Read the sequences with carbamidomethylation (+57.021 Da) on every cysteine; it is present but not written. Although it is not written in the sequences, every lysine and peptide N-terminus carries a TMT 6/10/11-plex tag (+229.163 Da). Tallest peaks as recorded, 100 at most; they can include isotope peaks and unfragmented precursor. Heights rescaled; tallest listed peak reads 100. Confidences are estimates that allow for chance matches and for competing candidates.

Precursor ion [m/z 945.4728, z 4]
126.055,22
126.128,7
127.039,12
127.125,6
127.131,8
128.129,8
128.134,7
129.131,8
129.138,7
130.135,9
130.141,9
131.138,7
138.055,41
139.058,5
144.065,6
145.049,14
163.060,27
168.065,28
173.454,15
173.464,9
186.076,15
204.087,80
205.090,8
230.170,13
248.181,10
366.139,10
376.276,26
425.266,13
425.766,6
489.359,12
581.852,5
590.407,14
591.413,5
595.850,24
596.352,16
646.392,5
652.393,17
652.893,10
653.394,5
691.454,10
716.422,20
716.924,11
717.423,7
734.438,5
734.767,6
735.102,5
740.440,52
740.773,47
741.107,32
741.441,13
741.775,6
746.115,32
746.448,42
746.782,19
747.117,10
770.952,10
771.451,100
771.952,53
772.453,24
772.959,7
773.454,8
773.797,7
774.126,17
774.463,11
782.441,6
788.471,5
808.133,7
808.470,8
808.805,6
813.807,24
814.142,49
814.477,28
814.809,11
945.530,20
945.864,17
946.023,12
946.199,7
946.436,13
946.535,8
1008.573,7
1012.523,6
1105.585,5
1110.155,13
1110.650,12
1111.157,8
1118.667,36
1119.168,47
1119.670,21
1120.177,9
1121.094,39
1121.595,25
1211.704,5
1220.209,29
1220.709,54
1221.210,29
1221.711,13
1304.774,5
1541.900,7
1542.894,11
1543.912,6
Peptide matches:
1. KFDVNQLQN[Glycan:HexNAc2Hex7]TTIK at M+2 [strong]
Explained intensity: 55%
Source protein: Angiotensin-converting enzyme (ACE, P12821)
Observed mass: 3777.862 Da (M+2 peak)
Stretches of unproven order: K1-D3, V4-Q6
Peak identities: [(376.276, "y1+ +K"), (489.359, "y2+ +I"), (590.407, "y3+ +T"), (691.454, "y4+ +T"), (425.266, "b3++ +KFD"), (595.850, "b6++ +VNQ"), (652.393, "b7++ +L"), (716.422, "b8++ +Q"), (788.471, "y5-NH3+"), (138.055, "oxonium HexNAc fragment"), (144.065, "oxonium HexNAc fragment"), (168.065, "oxonium HexNAc-2H2O"), (186.076, "oxonium HexNAc-H2O"), (204.087, "oxonium HexNAc"), (366.139, "oxonium HexHexNAc"), (746.115, "Y0+++"), (813.807, "Y1+++"), (1118.667, "Y0++"), (1220.209, "Y1++"), (230.170, "tag ion"), (126.128, "reporter ion"), (127.125, "reporter ion"), (127.131, "reporter ion"), (128.129, "reporter ion"), (128.134, "reporter ion"), (129.131, "reporter ion"), (129.138, "reporter ion"), (130.135, "reporter ion"), (130.141, "reporter ion"), (131.138, "reporter ion"), (139.058, "oxonium HexNAc fragment M+1"), (205.090, "oxonium HexNAc M+1"), (425.766, "b3++ M+1"), (591.413, "y3+ M+1"), (596.352, "b6++ M+1"), (652.893, "b7++ M+1"), (653.394, "b7++ M+2"), (716.924, "b8++ M+1"), (717.423, "b8++ M+2"), (746.448, "Y0+++ M+1"), (746.782, "Y0+++ M+2"), (747.117, "Y0+++ M+3"), (814.142, "Y1+++ M+1"), (814.477, "Y1+++ M+2"), (814.809, "Y1+++ M+3"), (1119.168, "Y0++ M+1"), (1119.670, "Y0++ M+2"), (1120.177, "Y0++ M+3"), (1220.709, "Y1++ M+1"), (1221.210, "Y1++ M+2"), (1221.711, "Y1++ M+3")]

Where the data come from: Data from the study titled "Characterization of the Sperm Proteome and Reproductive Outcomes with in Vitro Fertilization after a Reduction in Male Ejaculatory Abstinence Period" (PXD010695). The sample material stems from Homo sapiens. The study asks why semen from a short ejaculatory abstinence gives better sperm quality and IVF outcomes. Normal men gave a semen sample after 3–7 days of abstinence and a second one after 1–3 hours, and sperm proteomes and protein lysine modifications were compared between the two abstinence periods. Sample conditions: material: sperm from semen; clinical group: normal. Proteins were subjected to digestion with trypsin. Setup: Orbitrap Fusion, HCD.